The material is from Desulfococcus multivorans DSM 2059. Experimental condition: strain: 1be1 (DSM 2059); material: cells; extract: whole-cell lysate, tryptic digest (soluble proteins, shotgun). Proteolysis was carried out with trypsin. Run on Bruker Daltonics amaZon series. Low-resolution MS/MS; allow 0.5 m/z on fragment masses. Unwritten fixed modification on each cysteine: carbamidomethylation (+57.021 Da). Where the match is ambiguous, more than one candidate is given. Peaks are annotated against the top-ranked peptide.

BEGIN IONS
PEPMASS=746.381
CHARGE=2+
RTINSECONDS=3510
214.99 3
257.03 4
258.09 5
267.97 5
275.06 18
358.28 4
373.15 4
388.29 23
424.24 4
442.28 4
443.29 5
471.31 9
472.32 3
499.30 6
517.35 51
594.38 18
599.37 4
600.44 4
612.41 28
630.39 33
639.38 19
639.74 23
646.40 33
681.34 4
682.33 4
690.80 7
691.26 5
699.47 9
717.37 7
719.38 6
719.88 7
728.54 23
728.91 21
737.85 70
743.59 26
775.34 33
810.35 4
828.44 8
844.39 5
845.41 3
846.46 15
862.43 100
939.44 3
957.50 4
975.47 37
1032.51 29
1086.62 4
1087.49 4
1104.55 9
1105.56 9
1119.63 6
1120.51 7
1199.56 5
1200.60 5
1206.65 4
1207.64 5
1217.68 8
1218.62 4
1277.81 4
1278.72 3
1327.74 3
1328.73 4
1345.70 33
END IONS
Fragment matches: [(275.06, "y2"), (388.29, "y3"), (646.40, "y5"), (775.34, "y6"), (862.43, "y7"), (1032.51, "y9"), (1119.63, "y10"), (1206.65, "y11"), (639.74, "y12++"), (373.15, "b4"), (630.39, "b7"), (717.37, "b8"), (846.46, "b9"), (1104.55, "b11"), (1217.68, "b12"), (1345.70, "b13"), (844.39, "y7-H2O"), (442.28, "b5-H2O"), (443.29, "b5-NH3"), (612.41, "b7-H2O"), (699.47, "b8-H2O"), (828.44, "b9-H2O"), (1086.62, "b11-H2O"), (1199.56, "b12-H2O"), (1327.74, "b13-H2O"), (1328.73, "b13-NH3"), (517.35, "y4 or b6"), (975.47, "y8 or b10"), (737.85, "precursor-H2O++"), (1218.62, "b12 isotope")]
Proposed peptides:
1. ITASSGLSEEEIQK (very strong)
Modifications: none
Explained intensity: 72%
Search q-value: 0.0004
Protein's organism: Desulfococcus multivorans
Order taken from the database: I1-T2, G6-L7